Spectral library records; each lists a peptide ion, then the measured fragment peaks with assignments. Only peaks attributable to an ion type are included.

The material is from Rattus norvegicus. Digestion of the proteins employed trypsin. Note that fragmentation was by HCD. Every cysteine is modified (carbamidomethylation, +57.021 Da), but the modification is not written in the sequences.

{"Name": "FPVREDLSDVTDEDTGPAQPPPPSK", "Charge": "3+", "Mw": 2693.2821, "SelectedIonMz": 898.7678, "mz": [120.0806,147.1127,217.0821,297.1552,331.1974,354.1768,428.2493,451.2369,459.7563,461.1513,488.2656,525.3010,530.2559,538.7912,579.7925,621.8063,622.3558,630.3115,630.8166,678.8213,687.8323,752.3505,809.8635,851.3817,857.4399,880.3915,888.8930,892.7620,918.5035,928.4360,972.9434,975.5211,1027.9652,1036.9756,1059.5050,1076.5784,1158.5814,1173.5845,1191.5914,1259.6136,1320.6334,1374.6499,1435.6464], "ab": [29,25,53,100,108,57,162,19,137,53,28,169,130,53,48,20,1000,24,26,59,111,61,86,24,62,68,19,20,226,135,48,218,56,98,128,92,126,20,91,26,23,21,26], "label": ["immonium F","y1","int TD","int PAQ","y3","int GPAQ","y4","y9-NH3 2+","y9 2+","int TDED","y10 2+","y5","b9 2+","y11 2+","b10 2+","b11-NH3 2+","y6","b11 2+","b11 2+ iso1","b12-H2O 2+","b12 2+","b13 2+","b14 2+","b15-H2O 2+","b7","b16-NH3 2+","b16 2+","p-H2O 3+","y9","b17-H2O 2+","b18 2+","y10","b19-H2O 2+","b19 2+","b9","y11","b10","y12-H2O","y12","b11","y13","b12","y14"]}
Estimated probability: 99%

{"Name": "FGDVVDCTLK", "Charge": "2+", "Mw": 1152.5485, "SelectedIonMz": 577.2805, "mz": [120.0809,129.1022,130.0862,147.1125,177.1021,205.0973,260.1964,292.1290,314.1705,320.1241,361.2451,391.1971,419.1920,521.2725,636.2989,735.3682,834.4363,949.4648,1006.4838], "ab": [1000,66,50,88,105,140,40,173,130,405,23,154,59,63,235,431,156,187,242], "label": ["immonium F","y1-H2O","y1-NH3","y1","a2","b2","y2","a3","int DVV","b3","y3","a4","b4","y4","y5","y6","y7","y8","y9"]}
Estimated probability: 99%

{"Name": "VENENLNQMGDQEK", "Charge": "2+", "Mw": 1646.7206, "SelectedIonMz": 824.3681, "mz": [102.0551,201.1233,229.1182,343.1614,472.2018,569.2190,576.2640,701.7929,707.3003,835.3644,949.4012,1062.4871,1072.4708,1176.5177,1305.5603,1419.6111], "ab": [146,746,744,166,199,275,1000,234,790,524,883,211,223,329,203,272], "label": ["immonium E","a2","b2","b3","b4","b5-NH3","y5","y12-NH3 2+","y6","y7","y8","y9","b9","y10","y11","y12"]}
Estimated probability: 99%

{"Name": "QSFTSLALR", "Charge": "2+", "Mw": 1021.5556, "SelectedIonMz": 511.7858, "mz": [101.0711,120.0807,171.0757,175.1187,188.1019,189.0867,198.0870,199.0710,201.1233,216.0975,221.1281,231.1111,249.1226,271.1758,288.2012,330.7017,345.1556,346.1381,359.2386,363.1675,395.2329,447.1858,472.3231,502.7784,541.3452,559.3549,642.3921,660.4014,807.4703,894.5023], "ab": [68,433,74,123,55,17,146,42,11,86,86,16,43,15,80,10,49,19,228,31,30,82,213,1000,14,559,10,393,363,127], "label": ["a1","immonium F","int TS-H2O","y1","a2","int TS","b2-H2O","b2-NH3","int SL","b2","int FT-CO","int FT-H2O","int FT","y2-NH3","y2","y6 2+","b3-H2O","b3-NH3","y3","b3","y7-H2O 2+","b4-NH3","y4","p-H2O 2+","y5-H2O","y5","y6-H2O","y6","y7","y8"]}
Estimated probability: 99%

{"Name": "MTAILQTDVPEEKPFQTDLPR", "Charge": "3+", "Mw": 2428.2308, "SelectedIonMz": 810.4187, "mz": [104.0532,120.0812,157.1340,173.0923,175.1186,185.1284,205.1008,215.0849,217.0821,233.0953,242.1502,272.1721,276.1365,286.1222,298.2127,304.1325,345.1398,356.1446,385.2560,389.2215,399.2034,399.2605,417.2167,444.2109,458.2260,484.2394,487.2600,502.3047,512.2910,530.3035,551.3043,601.3278,615.8245,640.3496,658.3566,728.8750,741.3993,759.4123,778.4089,778.9103,804.4190,835.9238,876.4518,886.4467,941.4698,941.9677,950.4767,956.4873,973.5100,998.0121,998.5133,1007.0201,1055.0420,1063.5660,1090.5544,1091.0497,1099.0859,1101.5981,1149.5988,1150.1066,1230.6381,1456.7440], "ab": [120,79,89,40,22,72,206,194,22,220,109,68,21,618,78,644,52,66,225,420,81,95,458,71,74,171,65,84,76,147,42,45,52,41,43,889,39,59,372,389,70,239,42,714,135,410,718,21,517,84,130,1000,41,286,21,44,278,73,85,136,46,328], "label": ["immonium M","immonium F","int AI-CO","int TA","y1","int AI","a2","b2-H2O","int TD","b2","int LQ","y2","a3","b3-H2O","int AIL","b3","int QTD","int PEE","y3","a4","b4-H2O","int TAIL","b4","int QTDV","int LQTD","int PEEK","y8 2+","a5","b5-H2O","b5","y9 2+","y5","y10 2+","b6-H2O","b6","b13 2+","b7-H2O","b7","y13 2+","y13 2+ iso1","p-H2O 3+","y14 2+","y7","y15 2+","y16-H2O 2+","y16-NH3 2+","y16 2+","b9-NH3","b9","y17-H2O 2+","y17-NH3 2+","y17 2+","y18-NH3 2+","y18 2+","y19-NH3 2+","y19-NH3 2+ iso1","y19 2+","y9","y20 2+","y20 2+ iso1","y10","b13"]}
Estimated probability: 99%